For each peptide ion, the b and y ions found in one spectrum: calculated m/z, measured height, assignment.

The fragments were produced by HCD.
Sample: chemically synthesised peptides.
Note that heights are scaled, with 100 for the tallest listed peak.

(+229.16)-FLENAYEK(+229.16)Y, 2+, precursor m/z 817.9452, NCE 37
182.081, 4 "y1" / 377.239, 100 "b1" /
490.323, 54 "b2" / 539.339, 74 "y2" /
619.365, 81 "b3" / 668.382, 49 "y3" /
727.408, 22 "b8++" / 733.408, 88 "b4" /
804.445, 75 "b5" / 831.445, 51 "y4" /
902.482, 38 "y5" / 967.509, 44 "b6" /
1016.525, 42 "y6" / 1096.551, 47 "b7" /
1145.568, 32 "y7" / 1258.652, 33 "y8"

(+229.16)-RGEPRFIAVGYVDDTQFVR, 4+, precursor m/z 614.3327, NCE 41
175.119, 47 "y1" / 274.187, 14 "y2" /
275.835, 3 "b5+++" / 286.671, 4 "b3++" /
324.857, 2 "b6+++" / 362.552, 5 "b7+++" /
386.231, 9 "b8+++" / 386.271, 7 "b1" /
413.248, 12 "b5++" / 419.254, 6 "b9+++" /
421.256, 34 "y3" / 438.261, 20 "b10+++" /
443.293, 2 "b2" / 486.782, 7 "b6++" /
492.616, 2 "b11+++" / 543.325, 14 "b7++" /
549.314, 26 "y4" / 563.981, 2 "b13+++" /
572.335, 25 "b3" / 578.843, 31 "b8++" /
602.323, 1 "b14+++" / 628.377, 16 "b9++" /
650.362, 41 "y5" / 656.888, 100 "b10++" /
738.420, 24 "b11++" / 765.389, 21 "y6" /
787.954, 2 "b12++" / 845.467, 4 "b13++" /
880.416, 30 "y7" / 902.981, 4 "b14++" /
979.484, 6 "y8"

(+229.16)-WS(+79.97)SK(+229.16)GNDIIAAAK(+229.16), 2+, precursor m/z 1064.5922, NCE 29
376.276, 100 "y1" / 416.250, 34 "b1" /
447.313, 63 "y2" / 518.350, 42 "y3" /
583.248, 12 "b2" / 589.387, 62 "y4" /
702.471, 33 "y5" / 729.956, 11 "y10++" /
773.472, 57 "y11++" / 805.921, 11 "b10++" /
815.555, 93 "y6" / 841.439, 14 "b11++" /
856.971, 11 "y12++" / 876.958, 14 "b12++" /
930.582, 13 "y7" / 1101.646, 36 "y9" /
1313.629, 30 "b7" / 1539.797, 8 "b9" /
1545.937, 23 "y11"

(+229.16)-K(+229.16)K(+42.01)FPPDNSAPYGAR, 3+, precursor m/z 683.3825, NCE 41
175.119, 58 "y1" / 246.156, 4 "y2" /
294.218, 21 "b1++" / 303.178, 11 "y3" /
361.185, 6 "y7++" / 379.270, 100 "b2++" /
452.805, 76 "b3++" / 466.241, 6 "y4" /
501.331, 3 "b4++" / 563.294, 47 "y5" /
572.773, 10 "y11++" / 587.428, 38 "b1" /
607.371, 35 "b6++" / 634.331, 16 "y6" /
664.392, 16 "b7++" / 707.908, 8 "b8++" /
721.363, 15 "y7" / 743.427, 4 "b9++" /
757.534, 24 "b2" / 835.406, 63 "y8" /
904.602, 12 "b3" / 950.433, 13 "y9" /
1047.485, 30 "y10" / 1144.538, 29 "y11" /
1291.607, 7 "y12" / 1461.712, 4 "y13"

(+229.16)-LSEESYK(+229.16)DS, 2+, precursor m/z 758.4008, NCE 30
343.254, 41 "b1" / 430.286, 11 "b2" /
559.329, 14 "b3" / 578.335, 9 "y3" /
648.366, 17 "b7++" / 688.371, 16 "b4" /
705.879, 100 "b8++" / 741.398, 7 "y4" /
775.404, 7 "b5" / 828.430, 14 "y5" /
938.467, 4 "b6" / 957.473, 8 "y6" /
1086.515, 4 "y7" / 1173.547, 16 "y8"

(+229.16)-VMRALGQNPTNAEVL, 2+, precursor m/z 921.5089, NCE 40
132.102, 12 "y1" / 231.170, 22 "y2" /
329.239, 40 "b1" / 460.279, 18 "b2" /
493.294, 26 "b7++" / 550.316, 100 "b8++" /
598.842, 30 "b9++" / 616.380, 17 "b3" /
649.366, 40 "b10++" / 687.417, 7 "b4" /
706.388, 91 "b11++" / 741.906, 23 "b12++" /
800.501, 8 "b5" / 806.427, 10 "b13++" /
857.523, 28 "b6" / 985.581, 25 "b7" /
1099.624, 44 "b8" / 1297.725, 4 "b10" /
1411.768, 4 "b11"

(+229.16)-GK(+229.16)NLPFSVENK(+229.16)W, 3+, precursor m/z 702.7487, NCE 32
379.750, 22 "b3++" / 436.292, 100 "b4++" /
558.352, 33 "b6++" / 601.869, 44 "b7++" /
651.403, 22 "b8++" / 676.398, 22 "y3" /
715.924, 22 "b9++" / 805.441, 22 "y4" /
1235.662, 11 "y8"

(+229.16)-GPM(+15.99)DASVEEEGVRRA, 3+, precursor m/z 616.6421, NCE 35
246.156, 8 "y2" / 279.677, 45 "y5++" /
287.192, 13 "b1" / 344.198, 32 "y6++" /
408.720, 35 "y7++" / 473.241, 5 "y8++" /
522.775, 8 "y9++" / 531.280, 5 "b3" /
558.347, 5 "y5" / 566.291, 19 "y10++" /
601.810, 100 "y11++" / 646.307, 24 "b4" /
659.323, 8 "y12++" / 687.390, 3 "y6" /
717.344, 6 "b5" / 781.367, 5 "y14++" /
801.885, 3 "b13++" / 804.376, 13 "b6" /
903.444, 6 "b7" / 945.475, 3 "y8" /
1032.487, 3 "b8" / 1161.530, 3 "b9"

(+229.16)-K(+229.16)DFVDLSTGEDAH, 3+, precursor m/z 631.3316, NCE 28
156.077, 100 "y1" / 227.114, 21 "y2" /
294.218, 1 "b1++" / 342.141, 4 "y3" /
351.731, 20 "b2++" / 425.265, 4 "b3++" /
474.800, 5 "b4++" / 528.205, 2 "y5" /
532.313, 32 "b5++" / 587.428, 1 "b1" /
588.855, 9 "b6++" / 629.253, 2 "y6" /
632.371, 11 "b7++" / 682.895, 6 "b8++" /
711.406, 6 "b9++" / 716.285, 2 "y7" /
775.927, 10 "b10++" / 829.369, 3 "y8" /
833.440, 55 "b11++" / 868.959, 28 "b12++" /
944.396, 1 "y9" / 1063.619, 1 "b5" /
1190.532, 2 "y11"

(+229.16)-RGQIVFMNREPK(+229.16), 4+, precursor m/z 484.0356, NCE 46
193.639, 8 "b1++" / 222.150, 6 "b2++" /
237.168, 8 "y2++" / 286.179, 26 "b3++" /
342.721, 14 "b4++" / 376.276, 100 "y1" /
386.271, 14 "b1" / 392.256, 40 "b5++" /
443.293, 27 "b2" / 444.590, 4 "b9+++" /
465.790, 40 "b6++" / 473.328, 79 "y2" /
502.281, 12 "y6++" / 531.310, 10 "b7++" /
571.351, 11 "b3" / 575.816, 27 "y7++" /
588.331, 15 "b8++" / 602.371, 7 "y3" /
625.350, 15 "y8++" / 684.435, 10 "b4" /
783.504, 8 "b5" / 930.572, 7 "b6"

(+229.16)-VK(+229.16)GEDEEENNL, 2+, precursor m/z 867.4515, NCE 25
246.145, 5 "y2" / 329.239, 7 "b1" /
360.188, 4 "y3" / 489.230, 2 "y4" /
494.297, 46 "b5++" / 558.819, 12 "b6++" /
623.340, 19 "b7++" / 686.497, 7 "b2" /
687.861, 30 "b8++" / 744.883, 57 "b9++" /
747.316, 6 "y6" / 801.904, 100 "b10++" /
872.561, 4 "b4" / 987.588, 15 "b5" /
1116.630, 5 "b6" / 1245.673, 5 "b7" /
1374.715, 8 "b8" / 1488.758, 3 "b9"

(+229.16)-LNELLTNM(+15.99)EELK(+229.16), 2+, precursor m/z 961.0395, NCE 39
343.254, 58 "b1" / 376.276, 95 "y1" /
457.297, 36 "b2" / 489.360, 59 "y2" /
586.340, 100 "b3" / 618.402, 33 "y3" /
699.424, 98 "b4" / 747.445, 18 "y4" /
812.508, 72 "b5" / 894.480, 13 "y5" /
913.556, 36 "b6" / 1008.523, 7 "y6" /
1027.599, 19 "b7" / 1109.571, 9 "y7" /
1222.655, 5 "y8" / 1432.719, 3 "b10"